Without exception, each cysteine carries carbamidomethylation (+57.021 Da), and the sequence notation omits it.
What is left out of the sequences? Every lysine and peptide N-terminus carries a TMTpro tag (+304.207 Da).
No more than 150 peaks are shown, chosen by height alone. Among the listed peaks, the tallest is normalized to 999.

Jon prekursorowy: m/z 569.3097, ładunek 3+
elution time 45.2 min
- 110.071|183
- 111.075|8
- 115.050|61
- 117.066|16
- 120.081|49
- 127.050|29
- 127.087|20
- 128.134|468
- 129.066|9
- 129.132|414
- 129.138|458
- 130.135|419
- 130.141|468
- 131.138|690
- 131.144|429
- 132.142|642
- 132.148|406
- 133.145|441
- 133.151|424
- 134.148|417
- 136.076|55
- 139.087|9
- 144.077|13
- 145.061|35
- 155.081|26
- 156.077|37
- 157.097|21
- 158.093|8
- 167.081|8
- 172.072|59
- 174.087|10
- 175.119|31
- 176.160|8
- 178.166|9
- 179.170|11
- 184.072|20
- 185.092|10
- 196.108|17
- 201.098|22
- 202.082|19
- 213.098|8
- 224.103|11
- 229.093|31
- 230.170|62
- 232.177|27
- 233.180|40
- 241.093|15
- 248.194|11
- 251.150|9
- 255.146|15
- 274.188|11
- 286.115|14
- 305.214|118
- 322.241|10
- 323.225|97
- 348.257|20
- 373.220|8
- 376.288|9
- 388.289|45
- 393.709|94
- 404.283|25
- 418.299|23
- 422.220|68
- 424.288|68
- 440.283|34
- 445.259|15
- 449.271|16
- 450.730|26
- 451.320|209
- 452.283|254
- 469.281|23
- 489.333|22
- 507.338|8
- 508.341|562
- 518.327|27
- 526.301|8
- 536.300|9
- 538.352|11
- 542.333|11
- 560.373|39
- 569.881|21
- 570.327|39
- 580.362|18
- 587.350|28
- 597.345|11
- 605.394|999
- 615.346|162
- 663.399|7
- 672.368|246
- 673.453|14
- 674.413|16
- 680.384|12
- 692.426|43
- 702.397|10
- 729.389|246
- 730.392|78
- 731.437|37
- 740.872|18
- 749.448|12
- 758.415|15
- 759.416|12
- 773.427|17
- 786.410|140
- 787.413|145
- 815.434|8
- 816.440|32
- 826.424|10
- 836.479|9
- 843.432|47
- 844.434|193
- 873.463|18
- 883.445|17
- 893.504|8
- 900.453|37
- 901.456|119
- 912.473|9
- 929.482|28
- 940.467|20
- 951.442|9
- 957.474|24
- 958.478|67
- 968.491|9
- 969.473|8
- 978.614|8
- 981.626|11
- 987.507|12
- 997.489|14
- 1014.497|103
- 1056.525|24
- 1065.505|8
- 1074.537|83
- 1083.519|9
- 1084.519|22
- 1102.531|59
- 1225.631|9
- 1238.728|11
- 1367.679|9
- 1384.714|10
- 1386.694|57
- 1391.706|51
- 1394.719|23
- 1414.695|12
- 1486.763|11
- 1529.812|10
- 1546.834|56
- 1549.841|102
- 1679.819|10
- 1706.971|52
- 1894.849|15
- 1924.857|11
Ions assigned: 451.320 = y1 +K | 508.341 = y2 +G | 605.394 = y3 +P | 692.426 = y4 +S | 749.448 = y5 +G | 452.283 = b1 +F | 615.346 = b2 +Y | 672.368 = b3 +G | 729.389 = b4 +G | 786.410 = b5 +G | 843.432 = b6 +G | 900.453 = b7 +G | 957.474 = b8 +G | 1014.497 = b9 +G | 674.413 = y4-H2O | 731.437 = y5-H2O | 1083.519 = b10-H2O | 424.288 = a1 | 587.350 = a2 | 758.415 = a5 | 815.434 = a6 | 929.482 = a8 | 115.050 = internal GG | 117.066 = internal GS-CO | 127.050 = internal GS-H2O | 127.087 = internal PG-CO | 145.061 = internal GS | 155.081 = internal PG | 157.097 = internal SP-CO | 167.081 = internal SP-H2O | 172.072 = internal GGG | 184.072 = internal GGS-H2O | 185.092 = internal SP | 202.082 = internal GGS | 229.093 = internal GGGG | 120.081 = F immonium | 136.076 = Y immonium | 305.214 = intact tag | 128.134 = tag reporter | 129.132 = tag reporter | 129.138 = tag reporter | 130.135 = tag reporter | 130.141 = tag reporter | 131.138 = tag reporter | 131.144 = tag reporter | 132.142 = tag reporter | 132.148 = tag reporter | 133.145 = tag reporter | 133.151 = tag reporter | 134.148 = tag reporter | 730.392 = b4 13C | 759.416 = a5 13C
First choice: FYGGGGGGGSPGK (99%)
Modified residues: only the fixed ones
Calculated monoisotopic mass: 1704.9081 Da
Precursor mass error: -0.5 ppm
Bonds covered: 12 of 12
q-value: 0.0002
From protein: Brain-enriched guanylate kinase-associated protein (Begain, O88881)
Precursor neutral mass: 1704.907 Da
Stretches of unproven order: none

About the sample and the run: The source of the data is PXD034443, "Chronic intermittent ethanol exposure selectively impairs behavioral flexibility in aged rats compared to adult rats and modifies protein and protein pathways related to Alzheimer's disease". Sample organism: Rattus norvegicus. Recorded for this sample: material: hippocampus; time: aged (70 weeks old at start); tmt mix: ethanol gavage and water gavage rats; fraction: 12. Cleavage enzyme: trypsin. The mass spectrometer was Q Exactive HF.